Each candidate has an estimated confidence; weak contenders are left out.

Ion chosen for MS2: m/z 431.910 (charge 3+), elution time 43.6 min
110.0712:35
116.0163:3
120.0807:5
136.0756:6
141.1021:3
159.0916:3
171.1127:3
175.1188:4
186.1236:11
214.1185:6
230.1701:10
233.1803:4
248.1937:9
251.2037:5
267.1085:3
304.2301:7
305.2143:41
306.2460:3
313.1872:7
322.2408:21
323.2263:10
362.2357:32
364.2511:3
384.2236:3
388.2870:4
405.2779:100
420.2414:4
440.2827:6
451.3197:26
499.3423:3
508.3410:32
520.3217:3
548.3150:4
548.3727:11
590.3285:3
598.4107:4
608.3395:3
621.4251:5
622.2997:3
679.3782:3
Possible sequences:
1. NVVAEC[+57.0215]LGK[+304.2071], 99%
Theoretical neutral mass: 1292.7083 Da; Backbone bonds with an ion: 6 of 8; Taxon: Rattus norvegicus; Precursor neutral mass: 1292.708 Da
Annotation:
mz,ion
186.12,a2
214.12,b2
305.21,whole tag
313.19,b3
384.22,b4
451.32,y1
508.34,y2
621.43,y3

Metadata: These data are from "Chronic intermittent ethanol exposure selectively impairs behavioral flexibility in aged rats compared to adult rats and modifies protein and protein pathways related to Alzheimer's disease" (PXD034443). Source species: Rattus norvegicus. Experimental condition: material: hippocampus; time: young adult (8 weeks old at start); tmt mix: ethanol gavage and water gavage rats; fraction: 18. Digestion was done with trypsin. Tandem mass spectra were obtained on Q Exactive HF.